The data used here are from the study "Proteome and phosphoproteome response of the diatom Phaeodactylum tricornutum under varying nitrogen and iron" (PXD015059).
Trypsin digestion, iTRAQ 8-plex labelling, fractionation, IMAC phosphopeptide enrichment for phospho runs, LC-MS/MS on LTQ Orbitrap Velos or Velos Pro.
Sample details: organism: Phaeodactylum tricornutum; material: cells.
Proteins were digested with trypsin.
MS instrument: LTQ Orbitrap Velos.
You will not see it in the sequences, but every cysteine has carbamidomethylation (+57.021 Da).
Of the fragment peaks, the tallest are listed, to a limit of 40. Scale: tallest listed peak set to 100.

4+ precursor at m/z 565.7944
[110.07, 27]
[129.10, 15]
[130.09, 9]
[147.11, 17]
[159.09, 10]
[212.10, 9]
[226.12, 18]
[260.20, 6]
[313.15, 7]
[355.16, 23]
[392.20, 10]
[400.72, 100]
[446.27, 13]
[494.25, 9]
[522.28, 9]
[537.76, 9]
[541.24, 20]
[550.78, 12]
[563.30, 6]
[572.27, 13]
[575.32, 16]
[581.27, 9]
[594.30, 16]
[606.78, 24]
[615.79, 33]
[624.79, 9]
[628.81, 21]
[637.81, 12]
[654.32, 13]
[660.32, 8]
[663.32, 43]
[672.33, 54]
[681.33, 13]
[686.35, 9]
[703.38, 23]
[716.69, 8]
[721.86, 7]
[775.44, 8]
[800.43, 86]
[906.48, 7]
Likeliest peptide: IPNTHLVMHGSSSVPQEWLK (confidence 0.99)
Modifications: none; Matched intensity: 78%; Cleavages seen: 14 of 19; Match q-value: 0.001
Annotation: imm H 110.07; y1-H2O 129.10; y1-NH3 130.09; y1 147.11; imm W 159.09; int. PN 212.10; int. PQ 226.12; y2 260.20; int. PNT 313.15; int. PQE 355.16; y6-NH3(2+) 392.20; y6(2+) 400.72; y3 446.27; b9(2+) 522.28; int. PQEW 541.24; b10(2+) 550.78; b5 563.30; y4 575.32; b11(2+) 594.30; b12-H2O(2+) 628.81; b12(2+) 637.81; int. PQEWL 654.32; b13-H2O(2+) 672.33; b13(2+) 681.33; y5-NH3 686.35; y5 703.38; b14-H2O(2+) 721.86; b7 775.44; y6 800.43; b8 906.48